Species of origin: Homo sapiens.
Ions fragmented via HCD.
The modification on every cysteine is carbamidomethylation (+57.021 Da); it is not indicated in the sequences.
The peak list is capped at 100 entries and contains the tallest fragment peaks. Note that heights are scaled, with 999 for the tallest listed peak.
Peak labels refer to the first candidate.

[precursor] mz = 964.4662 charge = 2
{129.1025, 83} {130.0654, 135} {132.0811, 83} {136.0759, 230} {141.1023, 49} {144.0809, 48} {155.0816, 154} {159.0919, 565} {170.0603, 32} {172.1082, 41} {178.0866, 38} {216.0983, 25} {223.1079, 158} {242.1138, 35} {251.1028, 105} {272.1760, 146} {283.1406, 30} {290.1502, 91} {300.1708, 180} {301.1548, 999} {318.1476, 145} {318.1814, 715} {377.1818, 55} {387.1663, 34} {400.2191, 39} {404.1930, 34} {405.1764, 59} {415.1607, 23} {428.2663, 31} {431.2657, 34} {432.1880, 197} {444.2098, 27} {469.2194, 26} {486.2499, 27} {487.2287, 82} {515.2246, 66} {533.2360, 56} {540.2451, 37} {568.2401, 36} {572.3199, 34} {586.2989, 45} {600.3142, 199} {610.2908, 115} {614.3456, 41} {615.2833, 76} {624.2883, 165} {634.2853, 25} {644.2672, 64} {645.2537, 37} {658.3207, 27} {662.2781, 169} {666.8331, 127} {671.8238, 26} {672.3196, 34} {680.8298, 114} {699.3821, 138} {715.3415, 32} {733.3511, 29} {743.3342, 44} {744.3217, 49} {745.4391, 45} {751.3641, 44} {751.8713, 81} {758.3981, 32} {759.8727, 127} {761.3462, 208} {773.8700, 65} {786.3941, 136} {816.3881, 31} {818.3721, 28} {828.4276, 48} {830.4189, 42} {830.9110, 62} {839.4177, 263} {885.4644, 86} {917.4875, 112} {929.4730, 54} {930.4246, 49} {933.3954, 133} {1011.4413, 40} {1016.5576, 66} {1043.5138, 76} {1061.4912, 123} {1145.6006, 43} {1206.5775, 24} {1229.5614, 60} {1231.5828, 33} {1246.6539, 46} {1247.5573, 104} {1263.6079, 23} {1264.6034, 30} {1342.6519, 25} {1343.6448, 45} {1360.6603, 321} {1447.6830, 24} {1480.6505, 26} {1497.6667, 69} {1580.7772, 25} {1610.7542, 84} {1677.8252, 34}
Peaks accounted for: y2 +WL (318.1814); y3 +I (431.2657); y5 +KW (745.4391); y7 +GD (917.4875); y8 +V (1016.5576); y9 +E (1145.6006); y10 +T (1246.6539); y13 +GYN (1580.7772); y14 +P (1677.8252); y14++ (839.4177); b2 +YS (251.1028); b4 +PG (405.1764); b5 +Y (568.2401); b9 (1011.4413); b13 (1497.6667); b14 +I (1610.7542); y2-H2O (300.1708); y14-H2O++ (830.4189); y14-NH3++ (830.9110); b4-H2O (387.1663); b13-NH3 (1480.6505); a2 (223.1079); a4 (377.1818); a5 (540.2451); int. SPG (242.1138); int. PGY (318.1476); int. VGDK (400.2191); int. KWI (428.2663); int. PGYN (432.1880); int. NTEV (444.2098); int. WIW (486.2499); int. GDKW (487.2287); int. PGYNT (533.2360); int. KWIW (614.3456); int. PGYNTE (662.2781); Imm-Y (136.0759); Imm-W (159.0919)
Candidate: YSPGYNTEVGDKWIWL
Reliability: very strong, 99%
Modifications: none
Chemical formula: C92H126N20O26
Mass error: +1.4 ppm
Protein: NADH dehydrogenase [ubiquinone] 1 alpha subcomplex subunit 10, mitochondrial (NDUFA10, O95299)
Location: 339-354